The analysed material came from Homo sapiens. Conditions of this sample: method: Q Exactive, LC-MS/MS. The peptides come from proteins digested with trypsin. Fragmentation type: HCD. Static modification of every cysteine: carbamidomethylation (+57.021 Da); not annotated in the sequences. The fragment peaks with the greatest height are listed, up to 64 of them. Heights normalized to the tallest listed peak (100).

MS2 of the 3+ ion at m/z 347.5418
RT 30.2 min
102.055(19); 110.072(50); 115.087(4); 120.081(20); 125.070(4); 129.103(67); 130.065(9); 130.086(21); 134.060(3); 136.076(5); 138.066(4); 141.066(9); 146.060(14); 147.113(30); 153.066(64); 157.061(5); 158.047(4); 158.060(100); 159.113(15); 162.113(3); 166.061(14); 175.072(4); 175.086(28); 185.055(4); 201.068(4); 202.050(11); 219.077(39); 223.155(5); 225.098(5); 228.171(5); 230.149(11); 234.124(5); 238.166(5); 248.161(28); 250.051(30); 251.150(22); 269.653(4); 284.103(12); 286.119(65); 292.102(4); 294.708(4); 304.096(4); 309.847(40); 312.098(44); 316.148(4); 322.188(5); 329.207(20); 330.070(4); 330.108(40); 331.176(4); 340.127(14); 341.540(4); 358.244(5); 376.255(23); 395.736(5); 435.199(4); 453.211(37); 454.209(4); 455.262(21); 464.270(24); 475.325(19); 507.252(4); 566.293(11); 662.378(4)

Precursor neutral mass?
M = (m/z − 1.00728) × 3 = 1039.604 Da.

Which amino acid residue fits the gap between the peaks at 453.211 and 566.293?
Peak-to-peak difference 113.082; matches leucine or isoleucine (L/I), residue mass 113.084.

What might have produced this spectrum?
IHSDIVKTK (99%)

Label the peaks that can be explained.
mz,ion
110.072,immonium H
129.103,y1-18
130.086,y1-17
147.113,y1
223.155,a2
230.149,y2-18
238.166,y4^2
248.161,y2
251.150,b2
294.708,y5^2
309.847,y8^3
316.148,internal-SDI
340.127,internal-HSD
341.540,precursor-18^3
358.244,y3-18
376.255,y3
395.736,y7^2
435.199,b4-18
453.211,b4
455.262,y8-18^2
464.270,y8^2
475.325,y4
566.293,b5